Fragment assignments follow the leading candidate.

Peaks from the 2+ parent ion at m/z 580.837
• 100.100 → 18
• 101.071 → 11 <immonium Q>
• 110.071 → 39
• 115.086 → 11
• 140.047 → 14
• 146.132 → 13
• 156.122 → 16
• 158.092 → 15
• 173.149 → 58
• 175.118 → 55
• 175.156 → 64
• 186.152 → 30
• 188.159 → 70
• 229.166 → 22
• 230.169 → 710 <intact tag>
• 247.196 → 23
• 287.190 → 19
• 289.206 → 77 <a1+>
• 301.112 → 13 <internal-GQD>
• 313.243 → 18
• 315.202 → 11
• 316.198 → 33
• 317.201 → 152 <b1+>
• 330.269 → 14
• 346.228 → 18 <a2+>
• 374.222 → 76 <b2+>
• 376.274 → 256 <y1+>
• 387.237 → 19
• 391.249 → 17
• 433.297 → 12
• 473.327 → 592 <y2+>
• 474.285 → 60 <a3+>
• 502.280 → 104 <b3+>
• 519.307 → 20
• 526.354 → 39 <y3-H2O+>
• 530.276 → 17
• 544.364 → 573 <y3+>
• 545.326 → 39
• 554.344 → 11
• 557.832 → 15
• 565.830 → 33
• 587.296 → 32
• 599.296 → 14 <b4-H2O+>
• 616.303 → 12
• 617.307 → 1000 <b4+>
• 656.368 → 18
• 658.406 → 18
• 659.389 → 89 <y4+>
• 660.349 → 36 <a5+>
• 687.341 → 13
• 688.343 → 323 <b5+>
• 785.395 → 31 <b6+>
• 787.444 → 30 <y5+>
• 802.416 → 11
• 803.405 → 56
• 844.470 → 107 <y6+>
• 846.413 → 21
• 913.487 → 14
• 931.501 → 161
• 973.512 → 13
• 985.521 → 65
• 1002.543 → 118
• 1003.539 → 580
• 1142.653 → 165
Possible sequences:
* [+229.1629]-SGQDAPK[+229.1629], 99%
PTMs: a TMT 6/10/11-plex tag on the N-terminus and a TMT 6/10/11-plex tag on K7
Formula: C44[13C]8H87N11[15N]2O16
Explained intensity: 68%
Bond coverage: 6 of 6
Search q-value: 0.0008
From protein: Neuroglian (NEMVEDRAFT_v1g240518, A7RT95)
Protein's organism: Nematostella vectensis

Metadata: The analysed material came from Nematostella vectensis. Recorded for this sample: material: decellularized mesoglea (extracellular matrix). The proteins underwent trypsin digestion. MS/MS acquired on Q Exactive.